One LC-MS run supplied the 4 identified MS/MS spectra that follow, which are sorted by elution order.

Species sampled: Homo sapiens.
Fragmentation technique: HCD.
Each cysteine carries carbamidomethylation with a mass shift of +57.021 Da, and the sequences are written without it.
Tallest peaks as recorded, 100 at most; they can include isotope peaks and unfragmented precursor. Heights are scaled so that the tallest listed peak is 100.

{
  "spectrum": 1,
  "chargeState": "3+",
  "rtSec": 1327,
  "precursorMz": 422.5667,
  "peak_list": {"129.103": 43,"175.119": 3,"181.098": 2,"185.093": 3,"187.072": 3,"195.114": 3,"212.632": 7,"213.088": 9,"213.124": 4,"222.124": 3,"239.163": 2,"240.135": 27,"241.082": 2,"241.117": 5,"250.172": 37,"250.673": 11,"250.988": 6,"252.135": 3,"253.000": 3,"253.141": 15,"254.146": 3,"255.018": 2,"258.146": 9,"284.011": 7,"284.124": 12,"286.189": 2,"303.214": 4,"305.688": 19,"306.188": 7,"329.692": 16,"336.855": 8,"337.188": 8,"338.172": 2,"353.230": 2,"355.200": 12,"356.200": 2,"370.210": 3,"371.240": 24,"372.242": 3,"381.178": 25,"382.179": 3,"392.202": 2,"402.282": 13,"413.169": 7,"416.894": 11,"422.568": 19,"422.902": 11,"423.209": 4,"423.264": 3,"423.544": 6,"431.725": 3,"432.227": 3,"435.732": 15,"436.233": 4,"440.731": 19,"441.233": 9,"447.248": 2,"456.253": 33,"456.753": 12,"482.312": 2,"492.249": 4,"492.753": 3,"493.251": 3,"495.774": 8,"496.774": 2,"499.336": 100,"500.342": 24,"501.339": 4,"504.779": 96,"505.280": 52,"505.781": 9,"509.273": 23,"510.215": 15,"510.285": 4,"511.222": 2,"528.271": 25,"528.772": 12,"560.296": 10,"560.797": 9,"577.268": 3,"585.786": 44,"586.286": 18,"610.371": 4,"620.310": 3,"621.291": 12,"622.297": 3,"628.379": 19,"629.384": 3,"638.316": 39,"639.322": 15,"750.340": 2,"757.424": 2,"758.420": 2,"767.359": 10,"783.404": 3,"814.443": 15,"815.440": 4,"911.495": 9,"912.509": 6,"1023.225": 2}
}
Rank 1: KEPPGEEPVRK
Confidence in the match: high
Fragment annotation: 499.336 [y_4], 504.779 [y_9++], 505.280 [y_9++ M+1], 129.103 [y_1-H2O], 638.316 [b_6], 250.172 [y_4++], 456.253 [y_8++], 240.135 [b_2-H2O], 381.178 [int(EPPG)], 500.342 [y_4 M+1], 509.273 [b_5], 305.688 [y_5-H2O++], 628.379 [y_5], 422.568 [precursor+++], 639.322 [b_6 M+1], 814.443 [y_7], 402.282 [y_3], 621.291 [b_6-NH3], 355.200 [b_3], 456.753 [y_8++ M+1], 284.124 [int(PGE)], 250.673 [y_4++ M+1], 422.902 [precursor+++ M+1], 416.894 [precursor-NH3+++], 767.359 [b_7], 560.296 [b_10++], 911.495 [y_8], 258.146 [b_2], 505.781 [y_9++ M+2], 560.797 [b_10++ M+1], 336.855 [y_9+++], 495.774 [y_9-H2O++], 337.188 [y_9+++ M+1], 306.188 [y_5-H2O++ M+1], 413.169 [int(PGEE)], 241.117 [b_2-NH3], 303.214 [y_2], 815.440 [y_7 M+1], 492.249 [b_5-NH3], 610.371 [y_5-H2O], 187.072 [int(GE)], 252.135 [int(PPG)], 620.310 [b_6-H2O], 195.114 [int(PP)], 622.297 [b_6-NH3 M+1], 382.179 [int(EPPG) M+1], 370.210 [y_6-H2O++], 629.384 [y_5 M+1], 447.248 [y_8-H2O++], 482.312 [y_4-NH3], 356.200 [b_3 M+1], 353.230 [int(PVR)], 757.424 [y_6], 286.189 [y_2-NH3], 338.172 [b_3-NH3]

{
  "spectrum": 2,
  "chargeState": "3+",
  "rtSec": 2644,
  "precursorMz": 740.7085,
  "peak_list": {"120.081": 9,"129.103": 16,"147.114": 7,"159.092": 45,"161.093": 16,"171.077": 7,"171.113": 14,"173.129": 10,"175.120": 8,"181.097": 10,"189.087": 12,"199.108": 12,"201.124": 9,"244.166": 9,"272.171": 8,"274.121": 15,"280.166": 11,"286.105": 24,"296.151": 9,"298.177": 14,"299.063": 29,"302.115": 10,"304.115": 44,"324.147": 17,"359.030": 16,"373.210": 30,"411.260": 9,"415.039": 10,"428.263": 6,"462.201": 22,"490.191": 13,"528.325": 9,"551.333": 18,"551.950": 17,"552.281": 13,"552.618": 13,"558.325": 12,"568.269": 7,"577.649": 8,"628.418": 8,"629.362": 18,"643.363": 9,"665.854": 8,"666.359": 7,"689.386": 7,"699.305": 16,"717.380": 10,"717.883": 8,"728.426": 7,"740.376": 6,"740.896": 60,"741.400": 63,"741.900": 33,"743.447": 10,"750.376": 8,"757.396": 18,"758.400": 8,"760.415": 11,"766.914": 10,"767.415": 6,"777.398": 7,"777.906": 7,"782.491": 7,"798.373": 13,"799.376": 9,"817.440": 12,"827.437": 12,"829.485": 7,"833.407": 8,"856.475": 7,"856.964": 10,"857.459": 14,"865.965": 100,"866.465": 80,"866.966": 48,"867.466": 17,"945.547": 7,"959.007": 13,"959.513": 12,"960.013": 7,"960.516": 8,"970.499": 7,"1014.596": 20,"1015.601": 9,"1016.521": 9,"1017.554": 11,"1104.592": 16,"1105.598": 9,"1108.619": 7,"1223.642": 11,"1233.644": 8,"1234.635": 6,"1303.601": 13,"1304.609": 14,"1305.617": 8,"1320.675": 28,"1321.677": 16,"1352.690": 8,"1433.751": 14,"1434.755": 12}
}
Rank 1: TSDWPTVLSESSTTVAGKPEK
Confidence in the match: high
Fragment annotation: 865.965 [y_17++], 866.465 [y_17++ M+1], 866.966 [y_17++ M+2], 159.092 [imm(W)], 304.115 [b_3], 373.210 [y_3], 1320.675 [y_13], 286.105 [b_3-H2O], 462.201 [a_4], 629.362 [y_6], 867.466 [y_17++ M+3], 129.103 [y_1-H2O], 1321.677 [y_13 M+1], 161.093 [a_2], 1104.592 [y_11], 274.121 [int(DW-CO)], 857.459 [y_17-NH3++], 1433.751 [y_14], 171.113 [int(VA)], 298.177 [int(PTV)], 490.191 [b_4], 959.007 [y_18++], 199.108 [int(PT)], 189.087 [b_2], 959.513 [y_18++ M+1], 558.325 [y_5], 817.440 [y_16++], 1434.755 [y_14 M+1], 1017.554 [y_10], 280.166 [int(PTV-H2O)], 181.097 [int(PT-H2O)], 302.115 [int(DW)], 173.129 [int(TV-CO)], 717.380 [y_14++], 766.914 [y_15++], 856.964 [y_17-H2O++], 201.124 [int(TV)], 411.260 [int(PTVL)], 1016.521 [y_19++], 1105.598 [y_11 M+1], 1233.644 [y_12], 717.883 [y_14++ M+1], 960.516 [y_18++ M+3], 728.426 [y_7], 171.077 [b_2-H2O], 829.485 [y_8], 960.013 [y_18++ M+2], 147.114 [y_1], 767.415 [y_15++ M+1]

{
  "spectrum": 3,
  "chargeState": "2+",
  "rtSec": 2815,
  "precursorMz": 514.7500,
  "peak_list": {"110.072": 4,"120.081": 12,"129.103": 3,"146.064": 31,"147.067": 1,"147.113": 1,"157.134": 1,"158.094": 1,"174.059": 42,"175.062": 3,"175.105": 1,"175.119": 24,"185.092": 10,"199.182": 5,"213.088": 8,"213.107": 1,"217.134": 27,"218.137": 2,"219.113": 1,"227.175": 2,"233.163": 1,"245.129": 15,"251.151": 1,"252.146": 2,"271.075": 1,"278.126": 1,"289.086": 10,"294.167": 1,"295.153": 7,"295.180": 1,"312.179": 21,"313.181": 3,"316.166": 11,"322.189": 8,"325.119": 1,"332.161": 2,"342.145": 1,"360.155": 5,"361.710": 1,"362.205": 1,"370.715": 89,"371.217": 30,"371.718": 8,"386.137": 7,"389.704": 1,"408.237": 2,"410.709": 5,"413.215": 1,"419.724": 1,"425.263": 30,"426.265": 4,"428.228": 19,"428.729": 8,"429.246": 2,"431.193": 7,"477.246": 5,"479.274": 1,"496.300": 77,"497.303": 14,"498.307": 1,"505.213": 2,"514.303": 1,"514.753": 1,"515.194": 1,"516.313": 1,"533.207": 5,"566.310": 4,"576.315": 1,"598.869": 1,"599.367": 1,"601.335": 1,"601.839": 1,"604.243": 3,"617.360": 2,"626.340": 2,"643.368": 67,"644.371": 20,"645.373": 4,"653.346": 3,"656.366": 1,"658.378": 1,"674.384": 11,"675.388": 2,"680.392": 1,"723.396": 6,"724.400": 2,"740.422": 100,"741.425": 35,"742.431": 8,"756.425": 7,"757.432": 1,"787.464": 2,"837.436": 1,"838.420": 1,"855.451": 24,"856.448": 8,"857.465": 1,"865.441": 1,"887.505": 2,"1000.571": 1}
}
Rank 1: [Acetyl]-MDPFAIHR
Confidence in the match: fairly high
Fragment annotation: 740.422 [y_6], 370.715 [y_6++], 496.300 [y_4], 643.368 [y_5], 174.059 [b_1], 741.425 [y_6 M+1], 146.064 [a_1], 425.263 [y_3], 371.217 [y_6++ M+1], 217.134 [int(PF-CO)], 175.119 [y_1], 855.451 [y_7], 312.179 [y_2], 644.371 [y_5 M+1], 428.228 [y_7++], 245.129 [int(PF)], 497.303 [y_4 M+1], 120.081 [imm(F)], 316.166 [int(PFA)], 185.092 [int(DP-CO)], 289.086 [b_2], 322.189 [y_5++], 856.448 [y_7 M+1], 371.718 [y_6++ M+2], 742.431 [y_6 M+2], 213.088 [int(DP)], 428.729 [y_7++ M+1], 295.153 [y_2-NH3], 386.137 [b_3], 431.193 [int(DPFA)], 723.396 [y_6-NH3], 533.207 [b_4], 360.155 [int(DPF)], 426.265 [y_3 M+1], 566.310 [int(PFAIH)], 110.072 [imm(H)], 645.373 [y_5 M+2], 604.243 [b_5], 175.062 [b_1 M+1], 313.181 [y_2 M+1], 218.137 [int(PF-CO) M+1], 626.340 [y_5-NH3], 408.237 [y_3-NH3], 724.400 [y_6-NH3 M+1], 505.213 [a_4], 498.307 [y_4 M+2], 362.205 [y_6-NH3++], 838.420 [y_7-NH3], 251.151 [int(IH)], 479.274 [y_4-NH3], 271.075 [b_2-H2O], 514.753 [precursor++], 147.067 [a_1 M+1], 837.436 [y_7-H2O], 219.113 [int(FA)], 158.094 [y_1-NH3], 294.167 [y_2-H2O]

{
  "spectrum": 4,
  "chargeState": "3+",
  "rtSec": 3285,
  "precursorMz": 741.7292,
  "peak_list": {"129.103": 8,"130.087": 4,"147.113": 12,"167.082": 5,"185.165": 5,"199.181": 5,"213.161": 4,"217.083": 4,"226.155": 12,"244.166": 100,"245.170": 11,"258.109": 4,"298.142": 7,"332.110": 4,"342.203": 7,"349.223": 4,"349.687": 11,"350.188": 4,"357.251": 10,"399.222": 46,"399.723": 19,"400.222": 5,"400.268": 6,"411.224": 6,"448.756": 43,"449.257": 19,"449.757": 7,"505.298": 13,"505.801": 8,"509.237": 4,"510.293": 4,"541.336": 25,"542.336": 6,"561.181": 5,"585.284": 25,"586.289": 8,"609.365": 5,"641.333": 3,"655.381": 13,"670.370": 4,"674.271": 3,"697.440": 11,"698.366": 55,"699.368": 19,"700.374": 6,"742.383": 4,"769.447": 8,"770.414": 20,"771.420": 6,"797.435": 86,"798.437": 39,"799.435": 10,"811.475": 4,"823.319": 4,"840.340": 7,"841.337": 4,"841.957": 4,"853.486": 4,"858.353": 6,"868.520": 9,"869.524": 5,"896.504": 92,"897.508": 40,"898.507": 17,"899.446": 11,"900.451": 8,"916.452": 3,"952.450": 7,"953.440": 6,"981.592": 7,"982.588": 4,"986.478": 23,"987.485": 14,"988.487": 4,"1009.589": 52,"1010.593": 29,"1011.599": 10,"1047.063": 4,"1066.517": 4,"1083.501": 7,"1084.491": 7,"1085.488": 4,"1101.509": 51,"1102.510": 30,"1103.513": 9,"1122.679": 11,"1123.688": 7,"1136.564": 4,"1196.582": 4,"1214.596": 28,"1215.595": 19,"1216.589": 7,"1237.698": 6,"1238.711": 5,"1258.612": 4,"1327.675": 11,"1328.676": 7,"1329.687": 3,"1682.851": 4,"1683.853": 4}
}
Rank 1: RMPAEIVVLLDSEDNPSLPK
Confidence in the match: high
Fragment annotation: 244.166 [y_2], 896.504 [b_8], 797.435 [b_7], 698.366 [b_6], 1009.589 [b_9], 1101.509 [y_10], 399.222 [b_7++], 448.756 [b_8++], 897.508 [b_8 M+1], 798.437 [b_7 M+1], 1102.510 [y_10 M+1], 1010.593 [b_9 M+1], 1214.596 [y_11], 541.336 [y_5], 585.284 [b_5], 986.478 [y_9], 699.368 [b_6 M+1], 1215.595 [y_11 M+1], 399.723 [b_7++ M+1], 449.257 [b_8++ M+1], 898.507 [b_8 M+2], 987.485 [y_9 M+1], 655.381 [y_6], 505.298 [b_9++], 147.113 [y_1], 226.155 [y_2-H2O], 245.170 [y_2 M+1], 349.687 [b_6++], 899.446 [y_8], 1122.679 [b_10], 1327.675 [y_12], 357.251 [y_3], 799.435 [b_7 M+2], 1011.599 [b_9 M+2], 1103.513 [y_10 M+2], 129.103 [y_1-H2O], 900.451 [y_8 M+1], 586.289 [b_5 M+1], 505.801 [b_9++ M+1], 298.142 [int(PAE)], 981.592 [a_9], 1216.589 [y_11 M+2], 1084.491 [y_10-NH3], 342.203 [int(EIV)], 1123.688 [b_10 M+1], 449.757 [b_8++ M+2], 1083.501 [y_10-H2O], 1328.676 [y_12 M+1], 1237.698 [b_11], 411.224 [int(PAEI)], 700.374 [b_6 M+2], 542.336 [y_5 M+1], 400.222 [b_7++ M+2], 185.165 [int(IV-CO)], 1238.711 [b_11 M+1], 609.365 [int(PAEIVV)], 213.161 [int(IV)], 510.293 [int(PAEIV)], 1683.853 [b_15 M+1], 1682.851 [b_15], 1196.582 [y_11-H2O], 1085.488 [y_10-NH3 M+1], 332.110 [int(DSE)], 988.487 [y_9 M+2], 130.087 [y_1-NH3], 217.083 [int(SE)], 670.370 [a_6], 982.588 [a_9 M+1], 350.188 [b_6++ M+1], 1329.687 [y_12 M+2]